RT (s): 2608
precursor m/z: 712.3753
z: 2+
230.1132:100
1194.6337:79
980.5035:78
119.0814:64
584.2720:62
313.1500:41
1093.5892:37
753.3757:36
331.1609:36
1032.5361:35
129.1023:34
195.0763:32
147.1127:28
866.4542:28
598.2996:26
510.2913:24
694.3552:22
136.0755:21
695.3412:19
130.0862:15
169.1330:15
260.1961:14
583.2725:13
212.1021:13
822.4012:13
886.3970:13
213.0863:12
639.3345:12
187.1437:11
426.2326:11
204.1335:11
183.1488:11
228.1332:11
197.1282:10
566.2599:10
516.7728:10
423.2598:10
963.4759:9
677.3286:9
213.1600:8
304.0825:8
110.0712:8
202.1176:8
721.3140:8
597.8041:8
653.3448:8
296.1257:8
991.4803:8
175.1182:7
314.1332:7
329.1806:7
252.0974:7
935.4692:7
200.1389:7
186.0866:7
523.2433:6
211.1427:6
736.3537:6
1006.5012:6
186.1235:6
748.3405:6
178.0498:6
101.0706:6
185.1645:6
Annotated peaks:
ion	m/z
y_1	147.1127
y_2	260.1961
y_3	423.2598
y_4	510.2913
y_5	639.3345
y_6	753.3757
y_7	866.4542
y_8	980.5035
y_9	1093.5892
y_10	1194.6337
b_2	230.1132
b_3	331.1609
y_1-H2O	129.1023
y_1-NH3	130.0862
y_6-NH3	736.3537
y_8-NH3	963.4759
b_2-H2O	212.1021
b_2-NH3	213.0863
b_3-H2O	313.1500
b_3-NH3	314.1332
b_4-H2O	426.2326
a_2	202.1176
IN-CO internal	200.1389
IN internal	228.1332
TIN internal	329.1806
immonium Q	101.0706
immonium Y	136.0755
Peptide matches:
#1 TQTINLNESYIK	99%
Modified residues: none; Formula: C62H102N16O22; Measured neutral mass: 1422.736 Da

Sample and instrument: Biological source: Maribacter sp. MAR_2009_72. Cells pelleted, bead-beating lysis, short SDS-PAGE run, in-gel trypsin digestion, C18 desalting; EASY-nLC 1200 with self-packed C18 column, 85 min gradient, Q Exactive HF data-dependent top 15 acquisition, label-free quantification. Sample details: strain: MAR_2009_72 (DSM 29384); material: cells; medium: HaHa_100V with 0.3 g/L casamino acids; treatment: galactose; dose: 2 g/L; time: harvest at OD600 0.25. The proteins had been digested by trypsin. Instrument = Q Exactive HF; fragmentation = HCD.